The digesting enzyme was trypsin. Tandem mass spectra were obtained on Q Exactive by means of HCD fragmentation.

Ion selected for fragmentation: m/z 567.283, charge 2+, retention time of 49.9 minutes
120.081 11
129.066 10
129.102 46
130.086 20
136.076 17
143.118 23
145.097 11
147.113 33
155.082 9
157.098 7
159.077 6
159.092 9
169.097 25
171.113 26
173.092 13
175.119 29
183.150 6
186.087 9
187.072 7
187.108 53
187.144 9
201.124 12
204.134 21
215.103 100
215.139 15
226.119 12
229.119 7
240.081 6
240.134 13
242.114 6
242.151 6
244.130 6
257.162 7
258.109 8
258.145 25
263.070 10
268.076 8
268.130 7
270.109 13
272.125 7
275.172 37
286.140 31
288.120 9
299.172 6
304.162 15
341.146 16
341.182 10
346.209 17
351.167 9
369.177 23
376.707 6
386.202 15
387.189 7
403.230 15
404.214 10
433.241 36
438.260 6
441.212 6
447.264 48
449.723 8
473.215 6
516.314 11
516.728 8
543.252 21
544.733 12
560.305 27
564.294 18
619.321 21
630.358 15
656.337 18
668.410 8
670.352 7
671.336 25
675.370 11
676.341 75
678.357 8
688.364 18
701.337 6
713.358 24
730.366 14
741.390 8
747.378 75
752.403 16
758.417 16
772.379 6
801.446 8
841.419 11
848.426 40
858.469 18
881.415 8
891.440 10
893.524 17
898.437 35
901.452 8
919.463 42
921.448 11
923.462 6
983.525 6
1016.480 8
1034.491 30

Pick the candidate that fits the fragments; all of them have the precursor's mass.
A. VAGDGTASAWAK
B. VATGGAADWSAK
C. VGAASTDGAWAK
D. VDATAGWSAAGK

Choice D, VDATAGWSAAGK. b and y ions that find a matching peak: 3 for A, 4 for B, 5 for C and 14 for D.

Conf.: 99%
Fragment annotation:
129.066  int. AG
129.102  y1-H2O
130.086  y1-NH3
145.097  int. AT-CO
147.113  y1
155.082  int. AT-H2O
159.077  int. SA
159.092  imm(W)
173.092  int. AT
187.072  int. DA
187.108  a2
204.134  y2
215.103  b2
226.119  int. ATA-H2O
244.130  int. ATA
257.162  y3-H2O
258.145  a3
268.130  b3-H2O
270.109  int. DAT-H2O
275.172  y3
286.140  b3
288.120  int. DAT
346.209  y4
369.177  b4-H2O
387.189  b4
433.241  y5
619.321  y6
676.341  y7
747.378  y8
848.426  y9
901.452  y10-H2O
919.463  y10
1016.480  y11-H2O
1034.491  y11